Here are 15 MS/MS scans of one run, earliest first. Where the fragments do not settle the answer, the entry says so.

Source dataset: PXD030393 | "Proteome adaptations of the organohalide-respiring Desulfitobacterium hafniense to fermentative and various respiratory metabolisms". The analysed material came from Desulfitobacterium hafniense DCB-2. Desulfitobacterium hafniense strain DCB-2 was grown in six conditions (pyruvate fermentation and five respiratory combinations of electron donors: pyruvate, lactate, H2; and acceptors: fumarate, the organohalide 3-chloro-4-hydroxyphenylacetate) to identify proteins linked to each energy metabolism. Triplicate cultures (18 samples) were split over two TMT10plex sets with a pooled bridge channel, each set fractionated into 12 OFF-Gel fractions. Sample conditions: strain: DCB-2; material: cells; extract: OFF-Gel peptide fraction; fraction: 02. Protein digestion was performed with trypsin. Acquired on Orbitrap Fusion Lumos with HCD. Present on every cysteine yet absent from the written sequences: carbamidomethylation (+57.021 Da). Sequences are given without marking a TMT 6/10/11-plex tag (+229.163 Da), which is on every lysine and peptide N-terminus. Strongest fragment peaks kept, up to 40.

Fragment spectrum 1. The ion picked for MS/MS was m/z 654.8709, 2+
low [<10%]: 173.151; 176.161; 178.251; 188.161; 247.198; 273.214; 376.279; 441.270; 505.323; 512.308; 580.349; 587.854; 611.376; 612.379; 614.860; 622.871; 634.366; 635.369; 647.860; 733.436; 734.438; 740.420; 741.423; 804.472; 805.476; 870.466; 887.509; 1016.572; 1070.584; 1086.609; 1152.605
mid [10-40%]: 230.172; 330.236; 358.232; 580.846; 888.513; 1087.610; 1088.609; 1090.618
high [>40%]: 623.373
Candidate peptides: {"QM[Oxidation]AVEEK": "90%"}
Fragment matches: 376.279 = y(1), 505.323 = y(2), 634.366 = y(3), 733.436 = y(4), 804.472 = y(5), 358.232 = b(1), 887.509 = y(6)-CH4SO, 441.270 = b(2)-CH4SO, 512.308 = b(3)-CH4SO, 611.376 = b(4)-CH4SO, 740.420 = b(5)-CH4SO, 330.236 = a(1), 622.871 = precursor-CH4SO++, 230.172 = tag ion

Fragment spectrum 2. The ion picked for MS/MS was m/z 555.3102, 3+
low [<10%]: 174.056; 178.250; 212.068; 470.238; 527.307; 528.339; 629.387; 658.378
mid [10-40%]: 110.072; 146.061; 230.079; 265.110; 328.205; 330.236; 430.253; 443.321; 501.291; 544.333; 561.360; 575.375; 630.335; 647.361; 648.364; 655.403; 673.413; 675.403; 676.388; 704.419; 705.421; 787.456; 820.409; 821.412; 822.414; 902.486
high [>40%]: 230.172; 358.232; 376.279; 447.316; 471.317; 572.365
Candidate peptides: {"QLTTNN[Deamidated]SNNAK": "85%", "QLTTNNSN[Deamidated]NAK": "10%", "QLTTN[Deamidated]NSNNAK": "5%"}
The fragments leave the site open.
Fragment matches for the first candidate: 376.279 = y(1), 447.316 = y(2), 561.360 = y(3), 675.403 = y(4), 358.232 = b(1), 471.317 = b(2), 572.365 = b(3), 673.413 = b(4), 787.456 = b(5), 902.486 = b(6), 544.333 = y(3)-NH3, 658.378 = y(4)-NH3, 655.403 = b(4)-H2O, 330.236 = a(1), 443.321 = a(2), 230.079 = internal-NN[Deamidated], 230.172 = tag ion

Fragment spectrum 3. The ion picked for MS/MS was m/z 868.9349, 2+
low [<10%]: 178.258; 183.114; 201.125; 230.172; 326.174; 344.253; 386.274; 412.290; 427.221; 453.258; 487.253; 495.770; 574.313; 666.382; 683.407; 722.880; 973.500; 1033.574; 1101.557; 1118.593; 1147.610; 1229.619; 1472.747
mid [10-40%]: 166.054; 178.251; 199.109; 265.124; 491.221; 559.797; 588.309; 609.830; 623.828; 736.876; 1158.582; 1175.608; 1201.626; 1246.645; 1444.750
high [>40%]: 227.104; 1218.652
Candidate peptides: {"RAPESYGAGGAPEVM[Oxidation]": "99%"}
Fragment matches: 166.054 = y(1), 265.124 = y(2), 491.221 = y(4), 386.274 = b(1), 683.407 = b(4), 495.770 = b(7)++, 1118.593 = b(9), 559.797 = b(9)++, 1175.608 = b(10), 588.309 = b(10)++, 1246.645 = b(11), 623.828 = b(11)++, 1472.747 = b(13), 736.876 = b(13)++, 201.125 = y(2)-CH4SO, 427.221 = y(4)-CH4SO, 666.382 = b(4)-NH3, 973.500 = b(7)-NH3, 487.253 = b(7)-NH3++, 1101.557 = b(9)-NH3, 1158.582 = b(10)-NH3, 1229.619 = b(11)-NH3, 1147.610 = a(10), 1218.652 = a(11), 1444.750 = a(13), 199.109 = internal-PE-CO, 227.104 = internal-PE, 326.174 = internal-PEV, 230.172 = tag ion

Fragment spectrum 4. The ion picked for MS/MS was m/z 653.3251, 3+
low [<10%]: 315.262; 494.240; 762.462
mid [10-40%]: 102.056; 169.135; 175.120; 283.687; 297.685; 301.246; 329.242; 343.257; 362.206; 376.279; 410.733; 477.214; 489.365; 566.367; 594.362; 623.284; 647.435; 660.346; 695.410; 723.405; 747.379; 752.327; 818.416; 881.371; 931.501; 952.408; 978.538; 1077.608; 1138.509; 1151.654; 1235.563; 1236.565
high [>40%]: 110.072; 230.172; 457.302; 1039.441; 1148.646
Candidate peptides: {"INHEPVSAEEEW[Trp->Kynurenin]ER": "90%"}
Fragment matches: 175.120 = y(1), 494.240 = y(3), 623.284 = y(4), 752.327 = y(5), 881.371 = y(6), 952.408 = y(7), 1039.441 = y(8), 1138.509 = y(9), 1235.563 = y(10), 343.257 = b(1), 457.302 = b(2), 594.362 = b(3), 297.685 = b(3)++, 723.405 = b(4), 362.206 = b(4)++, 410.733 = b(5)++, 1077.608 = b(8), 477.214 = y(3)-NH3, 315.262 = a(1), 566.367 = a(3), 695.410 = a(4), 102.056 = immonium E, 110.072 = immonium H, 230.172 = tag ion, 1236.565 = y(10) 13C

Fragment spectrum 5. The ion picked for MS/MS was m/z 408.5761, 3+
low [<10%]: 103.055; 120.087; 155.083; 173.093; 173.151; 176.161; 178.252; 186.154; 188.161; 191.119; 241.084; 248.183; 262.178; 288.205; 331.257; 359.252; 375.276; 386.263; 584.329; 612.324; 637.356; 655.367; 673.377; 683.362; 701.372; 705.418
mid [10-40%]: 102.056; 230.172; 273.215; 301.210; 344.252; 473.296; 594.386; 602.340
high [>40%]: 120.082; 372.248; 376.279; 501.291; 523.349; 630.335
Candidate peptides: {"AAEEAFK": "99%"}
Fragment matches: 376.279 = y(1), 523.349 = y(2), 262.178 = y(2)++, 594.386 = y(3), 301.210 = b(1), 372.248 = b(2), 501.291 = b(3), 630.335 = b(4), 701.372 = b(5), 359.252 = y(1)-NH3, 705.418 = y(4)-H2O, 612.324 = b(4)-H2O, 683.362 = b(5)-H2O, 273.215 = a(1), 344.252 = a(2), 473.296 = a(3), 602.340 = a(4), 673.377 = a(5), 102.056 = immonium E, 120.082 = immonium F, 230.172 = tag ion

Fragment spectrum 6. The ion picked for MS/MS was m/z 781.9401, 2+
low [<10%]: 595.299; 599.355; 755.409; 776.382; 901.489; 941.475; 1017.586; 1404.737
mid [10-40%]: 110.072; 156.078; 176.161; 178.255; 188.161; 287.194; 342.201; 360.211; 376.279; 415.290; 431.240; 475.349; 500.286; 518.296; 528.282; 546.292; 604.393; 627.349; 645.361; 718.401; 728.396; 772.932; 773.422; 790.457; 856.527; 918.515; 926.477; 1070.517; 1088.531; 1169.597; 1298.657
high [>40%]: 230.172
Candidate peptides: none found

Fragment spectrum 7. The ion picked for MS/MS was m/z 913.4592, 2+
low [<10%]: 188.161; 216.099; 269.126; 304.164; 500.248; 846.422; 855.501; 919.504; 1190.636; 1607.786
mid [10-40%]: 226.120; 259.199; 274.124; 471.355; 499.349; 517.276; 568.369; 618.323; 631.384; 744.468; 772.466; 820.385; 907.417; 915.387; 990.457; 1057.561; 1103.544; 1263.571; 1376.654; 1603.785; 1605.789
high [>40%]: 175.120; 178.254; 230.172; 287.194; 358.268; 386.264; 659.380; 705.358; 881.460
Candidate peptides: {"GVLCLM[Oxidation]SDSTNVER": "99%"}
Fragment matches: 175.120 = y(1), 304.164 = y(2), 517.276 = y(4), 618.323 = y(5), 705.358 = y(6), 820.385 = y(7), 907.417 = y(8), 287.194 = b(1), 386.264 = b(2), 499.349 = b(3), 659.380 = b(4), 772.466 = b(5), 919.504 = b(6), 500.248 = y(4)-NH3, 990.457 = y(9)-CH4SO, 1263.571 = y(11)-CH4SO, 1376.654 = y(12)-CH4SO, 855.501 = b(6)-CH4SO, 1057.561 = b(8)-CH4SO, 1103.544 = b(8)-H2O, 259.199 = a(1), 358.268 = a(2), 471.355 = a(3), 631.384 = a(4), 744.468 = a(5), 881.460 = precursor-CH4SO++, 216.099 = internal-TN, 274.124 = internal-LC, 230.172 = tag ion

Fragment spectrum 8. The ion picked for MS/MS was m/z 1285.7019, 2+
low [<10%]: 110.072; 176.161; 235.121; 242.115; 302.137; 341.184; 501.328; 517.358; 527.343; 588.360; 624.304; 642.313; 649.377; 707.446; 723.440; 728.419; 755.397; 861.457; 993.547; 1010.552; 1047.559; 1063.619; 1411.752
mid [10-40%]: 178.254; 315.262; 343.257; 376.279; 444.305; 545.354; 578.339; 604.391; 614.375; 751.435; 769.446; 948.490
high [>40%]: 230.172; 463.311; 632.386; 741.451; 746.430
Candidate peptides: {"LTTSHP[Oxidation]QVTAELVSDPADSK": "75%"}
Fragment matches: 376.279 = y(1), 463.311 = y(2), 578.339 = y(3), 649.377 = y(4), 746.430 = y(5), 861.457 = y(6), 948.490 = y(7), 1047.559 = y(8), 343.257 = b(1), 444.305 = b(2), 545.354 = b(3), 632.386 = b(4), 769.446 = b(5), 1010.552 = b(7), 728.419 = y(5)-H2O, 527.343 = b(3)-H2O, 614.375 = b(4)-H2O, 751.435 = b(5)-H2O, 315.262 = a(1), 517.358 = a(3), 604.391 = a(4), 741.451 = a(5), 242.115 = internal-P[Oxidation]Q, 302.137 = internal-TAE, 341.184 = internal-P[Oxidation]QV, 642.313 = internal-P[Oxidation]QVTAE, 110.072 = immonium H, 230.172 = tag ion

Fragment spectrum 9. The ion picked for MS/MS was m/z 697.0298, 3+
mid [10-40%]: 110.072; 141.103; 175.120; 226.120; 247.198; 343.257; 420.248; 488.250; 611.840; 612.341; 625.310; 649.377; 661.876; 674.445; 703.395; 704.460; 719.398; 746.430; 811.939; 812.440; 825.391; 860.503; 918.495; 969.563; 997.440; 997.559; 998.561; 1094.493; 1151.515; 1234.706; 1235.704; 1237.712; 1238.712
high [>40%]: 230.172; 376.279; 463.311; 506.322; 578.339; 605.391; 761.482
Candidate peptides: {"IYVVGIGPGDAEHM[Oxidation]TQ[Deamidated]R": "35%", "IYVVGIGP[Oxidation]GDAEHMTQ[Deamidated]R": "25%"}
The fragments leave the site open.
Fragment matches for the first candidate: 175.120 = y(1), 343.257 = b(1), 506.322 = b(2), 605.391 = b(3), 704.460 = b(4), 761.482 = b(5), 488.250 = y(4)-CH4SO, 625.310 = y(5)-CH4SO, 825.391 = y(7)-CH4SO, 997.440 = y(9)-CH4SO, 1094.493 = y(10)-CH4SO, 1151.515 = y(11)-CH4SO, 110.072 = immonium H, 230.172 = tag ion

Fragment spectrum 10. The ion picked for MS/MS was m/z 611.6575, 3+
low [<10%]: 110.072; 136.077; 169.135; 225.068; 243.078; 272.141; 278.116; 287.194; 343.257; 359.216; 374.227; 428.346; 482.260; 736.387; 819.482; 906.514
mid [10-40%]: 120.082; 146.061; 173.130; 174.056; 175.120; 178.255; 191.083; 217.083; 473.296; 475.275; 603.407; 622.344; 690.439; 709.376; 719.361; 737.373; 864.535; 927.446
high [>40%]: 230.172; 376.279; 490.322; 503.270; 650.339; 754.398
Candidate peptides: {"GSEFSW[Trp->Kynurenin]SESLNK": "90%"}
Fragment matches: 376.279 = y(1), 490.322 = y(2), 603.407 = y(3), 690.439 = y(4), 819.482 = y(5), 906.514 = y(6), 287.194 = b(1), 374.227 = b(2), 503.270 = b(3), 650.339 = b(4), 737.373 = b(5), 927.446 = b(6), 473.296 = y(2)-NH3, 719.361 = b(5)-H2O, 475.275 = a(3), 622.344 = a(4), 709.376 = a(5), 217.083 = internal-SE, 278.116 = internal-SW[Trp->Kynurenin], 120.082 = immonium F, 230.172 = tag ion

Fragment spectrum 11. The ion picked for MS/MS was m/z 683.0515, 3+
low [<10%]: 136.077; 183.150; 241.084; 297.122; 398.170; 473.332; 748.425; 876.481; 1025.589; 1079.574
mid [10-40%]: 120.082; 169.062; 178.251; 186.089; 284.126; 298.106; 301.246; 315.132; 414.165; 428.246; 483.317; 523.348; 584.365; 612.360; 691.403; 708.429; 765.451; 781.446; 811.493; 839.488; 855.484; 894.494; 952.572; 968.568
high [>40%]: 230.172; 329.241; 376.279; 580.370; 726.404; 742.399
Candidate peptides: no reliable match

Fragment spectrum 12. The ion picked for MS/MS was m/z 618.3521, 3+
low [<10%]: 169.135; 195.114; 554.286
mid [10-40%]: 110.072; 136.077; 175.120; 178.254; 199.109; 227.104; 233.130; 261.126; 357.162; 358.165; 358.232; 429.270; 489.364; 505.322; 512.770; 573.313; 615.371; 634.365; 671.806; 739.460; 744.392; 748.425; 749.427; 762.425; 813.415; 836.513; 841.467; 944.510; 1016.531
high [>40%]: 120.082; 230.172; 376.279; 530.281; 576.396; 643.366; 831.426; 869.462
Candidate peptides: {"EGGGIPEFPYSLK isolated at M+1": "99%"}
Fragment matches: 376.279 = y(1), 489.364 = y(2), 576.396 = y(3), 739.460 = y(4), 836.513 = y(5), 530.281 = b(4), 643.366 = b(5), 869.462 = b(7), 1016.531 = b(8), 615.371 = a(5), 841.467 = a(7), 199.109 = internal-PE-CO, 227.104 = internal-PE, 233.130 = internal-PY-CO, 261.126 = internal-PY, 120.082 = immonium F, 136.077 = immonium Y, 230.172 = tag ion

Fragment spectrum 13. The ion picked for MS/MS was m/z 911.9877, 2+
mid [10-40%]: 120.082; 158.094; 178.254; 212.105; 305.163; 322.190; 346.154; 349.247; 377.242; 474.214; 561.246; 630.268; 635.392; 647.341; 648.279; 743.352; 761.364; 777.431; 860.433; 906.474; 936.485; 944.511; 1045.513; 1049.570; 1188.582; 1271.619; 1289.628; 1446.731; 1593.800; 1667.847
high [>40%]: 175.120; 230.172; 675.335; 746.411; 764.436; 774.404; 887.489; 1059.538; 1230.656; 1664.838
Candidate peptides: {"FGN[Ammonia-loss]GSVLGDETVLFR": "70%"}
Fragment matches: 175.120 = y(1), 322.190 = y(2), 635.392 = y(5), 764.436 = y(6), 936.485 = y(8), 1049.570 = y(9), 1446.731 = y(14), 377.242 = b(1), 675.335 = b(5), 774.404 = b(6), 887.489 = b(7), 944.511 = b(8), 1059.538 = b(9), 1188.582 = b(10), 1289.628 = b(11), 158.094 = y(1)-NH3, 305.163 = y(2)-NH3, 1271.619 = b(11)-H2O, 349.247 = a(1), 647.341 = a(5), 746.411 = a(6), 120.082 = immonium F, 230.172 = tag ion

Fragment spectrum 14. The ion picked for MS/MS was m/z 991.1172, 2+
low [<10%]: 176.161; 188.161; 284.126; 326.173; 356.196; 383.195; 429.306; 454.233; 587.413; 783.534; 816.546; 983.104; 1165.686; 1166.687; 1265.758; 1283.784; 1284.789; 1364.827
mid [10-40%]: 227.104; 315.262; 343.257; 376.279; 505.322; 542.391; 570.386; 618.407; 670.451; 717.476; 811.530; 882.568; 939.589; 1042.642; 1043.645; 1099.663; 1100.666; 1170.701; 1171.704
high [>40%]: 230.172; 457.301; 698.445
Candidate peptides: {"INLQLAGPEVVLEK": "99%"}
Fragment matches: 376.279 = y(1), 505.322 = y(2), 618.407 = y(3), 717.476 = y(4), 816.546 = y(5), 1042.642 = y(7), 1099.663 = y(8), 1170.701 = y(9), 1283.784 = y(10), 343.257 = b(1), 457.301 = b(2), 570.386 = b(3), 698.445 = b(4), 811.530 = b(5), 882.568 = b(6), 939.589 = b(7), 1165.686 = b(9), 315.262 = a(1), 429.306 = a(2), 542.391 = a(3), 670.451 = a(4), 783.534 = a(5), 227.104 = internal-PE, 284.126 = internal-GPE, 326.173 = internal-PEV, 356.196 = internal-NLQ, 383.195 = internal-GPEV, 230.172 = tag ion, 1043.645 = y(7) 13C, 1100.666 = y(8) 13C, 1284.789 = y(10) 13C

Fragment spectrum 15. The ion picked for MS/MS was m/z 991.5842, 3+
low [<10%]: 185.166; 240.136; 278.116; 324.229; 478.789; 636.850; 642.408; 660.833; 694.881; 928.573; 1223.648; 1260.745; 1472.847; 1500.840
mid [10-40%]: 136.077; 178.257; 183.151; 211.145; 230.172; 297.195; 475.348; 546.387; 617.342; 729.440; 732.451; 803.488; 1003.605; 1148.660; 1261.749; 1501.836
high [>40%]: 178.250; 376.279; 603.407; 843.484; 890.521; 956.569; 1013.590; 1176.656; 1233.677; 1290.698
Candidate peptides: {"LGIESNIGYGGPLLVGTVLSAEGAVK": "99%"}
Fragment matches: 376.279 = y(1), 475.348 = y(2), 546.387 = y(3), 603.407 = y(4), 732.451 = y(5), 803.488 = y(6), 890.521 = y(7), 1003.605 = y(8), 1260.745 = y(11), 642.408 = b(4), 729.440 = b(5), 843.484 = b(6), 956.569 = b(7), 1013.590 = b(8), 1176.656 = b(9), 1233.677 = b(10), 1290.698 = b(11), 1500.840 = b(13), 928.573 = a(7), 1148.660 = a(9), 1472.847 = a(13), 183.151 = internal-PL-CO, 211.145 = internal-PL, 278.116 = internal-GYG, 324.229 = internal-PLL, 136.077 = immonium Y, 230.172 = tag ion, 1261.749 = y(11) 13C